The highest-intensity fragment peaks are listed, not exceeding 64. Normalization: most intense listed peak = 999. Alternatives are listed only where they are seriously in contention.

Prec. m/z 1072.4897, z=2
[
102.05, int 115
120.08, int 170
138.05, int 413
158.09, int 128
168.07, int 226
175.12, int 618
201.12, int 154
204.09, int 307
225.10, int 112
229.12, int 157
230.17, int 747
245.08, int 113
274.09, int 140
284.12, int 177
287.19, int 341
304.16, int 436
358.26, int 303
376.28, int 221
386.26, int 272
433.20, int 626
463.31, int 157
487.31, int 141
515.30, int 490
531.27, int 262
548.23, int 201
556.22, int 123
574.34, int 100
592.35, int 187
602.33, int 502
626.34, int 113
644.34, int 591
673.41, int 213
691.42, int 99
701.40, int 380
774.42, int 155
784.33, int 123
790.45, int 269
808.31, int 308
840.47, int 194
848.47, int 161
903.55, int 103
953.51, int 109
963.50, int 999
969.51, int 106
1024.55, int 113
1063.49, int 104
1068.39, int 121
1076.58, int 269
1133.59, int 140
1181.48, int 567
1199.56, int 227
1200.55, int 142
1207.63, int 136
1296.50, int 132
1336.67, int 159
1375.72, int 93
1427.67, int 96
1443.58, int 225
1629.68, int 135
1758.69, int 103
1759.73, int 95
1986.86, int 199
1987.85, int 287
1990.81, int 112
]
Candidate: (tmt)-GVESVFDIMEMEDEER
How sure: very high, 99%
Molecular formula: C87[13C]4H143N20[15N]O34S2 | Theoretical neutral mass: 2142.9652 Da | Error: -0.2 ppm | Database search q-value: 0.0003 | Species: Homo sapiens | Precursor neutral mass: 2142.965 Da | Residues whose order the peaks leave open: M11-E12
Assigned peaks: [(175.12, "y1"), (304.16, "y2"), (433.20, "y3"), (548.23, "y4"), (808.31, "y6"), (1068.39, "y8"), (1181.48, "y9"), (1296.50, "y10"), (1443.58, "y11"), (1629.68, "y13"), (287.19, "b1"), (386.26, "b2"), (515.30, "b3"), (602.33, "b4"), (701.40, "b5"), (848.47, "b6"), (963.50, "b7"), (1076.58, "b8"), (1207.63, "b9"), (1336.67, "b10"), (158.09, "y1-NH3"), (358.26, "a2"), (487.31, "a3"), (574.34, "a4"), (673.41, "a5"), (1063.49, "precursor-H2O++"), (201.12, "internal VE-CO"), (229.12, "internal VE"), (245.08, "internal ED"), (102.05, "E immonium"), (120.08, "F immonium"), (230.17, "intact tag")]

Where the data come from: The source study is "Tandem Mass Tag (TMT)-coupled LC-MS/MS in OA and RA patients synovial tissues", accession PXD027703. The specimen is from Homo sapiens. Experimental condition: run type: fraction series; material: synovial tissue; mixed groups: rheumatoid arthritis pools and osteoarthritis pools; extract: high pH reversed-phase peptide fraction. Enzyme: trypsin. Acquired on Q Exactive with HCD.